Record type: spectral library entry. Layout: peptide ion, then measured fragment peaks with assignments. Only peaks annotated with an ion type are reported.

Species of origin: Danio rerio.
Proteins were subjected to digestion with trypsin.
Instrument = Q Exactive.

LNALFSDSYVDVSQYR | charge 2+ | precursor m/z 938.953
(1578.739, 15) "y13"
(1465.659, 57) "y12"
(1318.598, 79) "y11"
(1231.547, 30) "y10"
(1116.536, 44) "y9"
(1029.496, 20) "y8"
(866.439, 30) "y7"
(767.363, 23) "y6"
(652.339, 41) "y5"
(553.276, 23) "y4"
(299.171, 100) "b3"
(228.134, 78) "b2"
(175.119, 57) "y1"
(136.076, 64) "imm Y"
Est. probability: 90%

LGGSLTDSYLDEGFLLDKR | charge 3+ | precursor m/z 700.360
(1570.772, 17) "y13"
(1455.754, 23) "y12"
(1368.708, 16) "y11"
(1205.657, 42) "y10"
(1092.569, 71) "y9"
(993.498, 20) "y18(2+)"
(977.543, 45) "y8"
(848.500, 50) "y7"
(836.416, 27) "y14(2+)"
(791.473, 15) "y6"
(785.886, 14) "y13(2+)"
(728.375, 17) "y12(2+)"
(684.861, 12) "y11(2+)"
(531.324, 12) "y4"
(418.241, 17) "y3"
(315.167, 17) "b4"
(303.214, 100) "y2"
(297.156, 20) "b4-18"
(229.118, 24) "int LD"
(228.134, 20) "b3"
(217.082, 15) "int TD"
(215.139, 48) "int LT"
(201.123, 56) "int SL"
(197.128, 22) "int LT-18"
(187.144, 13) "int LT-28"
(175.119, 60) "y1"
(173.128, 29) "int SL-28"
(171.113, 34) "b2"
Est. probability: 99%

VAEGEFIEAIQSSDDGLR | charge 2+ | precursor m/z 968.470
(1636.782, 13) "y15"
(1579.756, 6) "y14"
(1450.716, 38) "y13"
(1303.648, 51) "y12"
(1190.563, 100) "y11"
(1172.554, 14) "y11-18"
(1061.521, 68) "y10"
(990.484, 51) "y9"
(877.400, 50) "y8"
(860.374, 20) "y8-17"
(859.386, 12) "y8-18"
(749.341, 42) "y7"
(746.372, 5) "b7"
(662.309, 16) "y6"
(633.288, 11) "b6"
(615.273, 6) "b6-18"
(605.291, 7) "a6"
(575.278, 5) "y5"
(558.255, 8) "y5-17"
(486.219, 10) "b5"
(463.181, 8) "int EGEF"
(460.251, 27) "y4"
(458.227, 5) "a5"
(447.225, 6) "int GEFI"
(390.203, 5) "int EFI"
(387.149, 10) "int AEGE"
(357.177, 16) "b4"
(345.224, 68) "y3"
(334.139, 17) "int GEF"
(316.113, 12) "int EGE"
(314.170, 5) "int IEA"
(300.155, 8) "b3"
(298.103, 10) "int EGE-18"
(286.139, 6) "int DGL"
(277.118, 9) "int EF"
(261.160, 6) "int FI"
(258.108, 13) "int AEG"
(243.132, 5) "int IE"
(233.165, 6) "int FI-28"
(201.087, 11) "int AE"
(187.071, 10) "int EG"
(175.119, 17) "y1"
(171.112, 21) "b2"
(143.118, 14) "a2"
Est. probability: 99%

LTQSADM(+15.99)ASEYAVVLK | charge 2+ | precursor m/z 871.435
(1399.665, 54) "y13"
(1312.647, 37) "y12"
(1295.603, 26) "y12-17"
(1241.599, 46) "y11"
(1126.582, 32) "y10"
(979.552, 55) "y9"
(908.513, 64) "y8"
(821.478, 26) "y7"
(755.370, 23) "y14-18(2+)"
(692.437, 32) "y6"
(529.370, 24) "y5"
(458.331, 23) "y4"
(359.265, 68) "y3"
(325.187, 46) "b3-18"
(260.196, 73) "y2"
(215.139, 38) "b2"
(197.128, 55) "b2-18"
(187.144, 40) "a2"
(147.112, 81) "y1"
(136.075, 100) "imm Y"
(130.086, 37) "y1-17"
(129.102, 99) "y1-18"
Est. probability: 99%